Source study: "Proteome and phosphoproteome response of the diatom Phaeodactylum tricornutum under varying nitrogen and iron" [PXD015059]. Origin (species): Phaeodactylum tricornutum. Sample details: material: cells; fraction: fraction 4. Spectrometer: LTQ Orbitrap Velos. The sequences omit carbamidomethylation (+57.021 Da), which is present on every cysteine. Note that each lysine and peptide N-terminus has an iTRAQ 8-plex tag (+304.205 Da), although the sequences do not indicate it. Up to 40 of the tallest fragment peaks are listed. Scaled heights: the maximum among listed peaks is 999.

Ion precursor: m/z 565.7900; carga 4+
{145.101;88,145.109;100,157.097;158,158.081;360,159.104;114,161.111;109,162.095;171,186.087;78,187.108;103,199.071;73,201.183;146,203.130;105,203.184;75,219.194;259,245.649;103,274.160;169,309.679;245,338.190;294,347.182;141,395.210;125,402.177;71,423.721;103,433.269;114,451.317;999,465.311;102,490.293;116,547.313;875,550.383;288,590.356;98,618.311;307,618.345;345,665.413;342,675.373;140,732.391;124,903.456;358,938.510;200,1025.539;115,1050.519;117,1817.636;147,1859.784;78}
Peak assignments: 186.087 [NA internal] | 433.269 [b2] | 451.317 [y1] | 490.293 [b3] | 547.313 [b4] | 550.383 [y2] | 590.356 [a5] | 618.345 [b5] | 665.413 [y3] | 675.373 [b6] | 732.391 [b7] | 903.456 [b10] | 938.510 [y6] | 1025.539 [y7] | 1050.519 [b11]
Suggested sequence: GAGGAGGGGGFNASGSEDVK
Posterior probability: 99%
Error: -1.4 ppm
Bond coverage: 13 of 19
Precursor neutral mass: 2259.131 Da
Order not shown by the fragments: G1-A2, N12-A13, G15-E17